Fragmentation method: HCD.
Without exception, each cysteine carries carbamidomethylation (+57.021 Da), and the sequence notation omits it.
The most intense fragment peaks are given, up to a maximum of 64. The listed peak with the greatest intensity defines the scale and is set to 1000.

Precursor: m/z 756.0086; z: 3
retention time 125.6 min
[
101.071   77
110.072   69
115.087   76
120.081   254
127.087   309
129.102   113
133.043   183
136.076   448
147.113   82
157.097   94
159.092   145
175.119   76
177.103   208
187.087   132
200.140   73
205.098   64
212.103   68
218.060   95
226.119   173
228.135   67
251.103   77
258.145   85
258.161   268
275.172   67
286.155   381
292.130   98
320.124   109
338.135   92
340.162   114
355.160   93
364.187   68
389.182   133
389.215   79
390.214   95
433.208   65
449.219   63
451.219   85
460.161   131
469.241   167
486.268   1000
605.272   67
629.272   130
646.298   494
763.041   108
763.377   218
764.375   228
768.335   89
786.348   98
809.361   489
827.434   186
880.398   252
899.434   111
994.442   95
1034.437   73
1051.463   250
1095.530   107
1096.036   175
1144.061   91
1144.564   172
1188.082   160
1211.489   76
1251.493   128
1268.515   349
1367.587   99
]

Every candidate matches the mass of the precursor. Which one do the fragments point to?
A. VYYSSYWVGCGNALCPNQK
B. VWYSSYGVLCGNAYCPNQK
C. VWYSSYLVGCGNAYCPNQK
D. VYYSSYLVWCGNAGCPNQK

Option C. How many b and y ions does each candidate match? 5 for A, 13 for B, 16 for C and 5 for D.

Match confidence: 99%
Peak identities:
101.071  imm. Q
129.102  y1-18
133.043  imm. C(cam)
136.076  imm. Y
147.113  y1
157.097  internal-VG
159.092  imm. W
212.103  internal-PN
218.060  internal-GC
251.103  internal-YS
258.145  y2-17
258.161  a2
275.172  y2
286.155  b2
320.124  internal-YSS-18
338.135  internal-YSS
340.162  internal-PNQ
364.187  internal-SYL
389.215  y3
449.219  b3
451.219  internal-SSYL
469.241  y4-17
486.268  y4
605.272  b5-18
629.272  y5-17
646.298  y5
768.335  b6-18
786.348  b6
809.361  y6
880.398  y7
899.434  b7
994.442  y8
1034.437  y9-17
1051.463  y9
1211.489  y10
1251.493  y11-17
1268.515  y11
1367.587  y12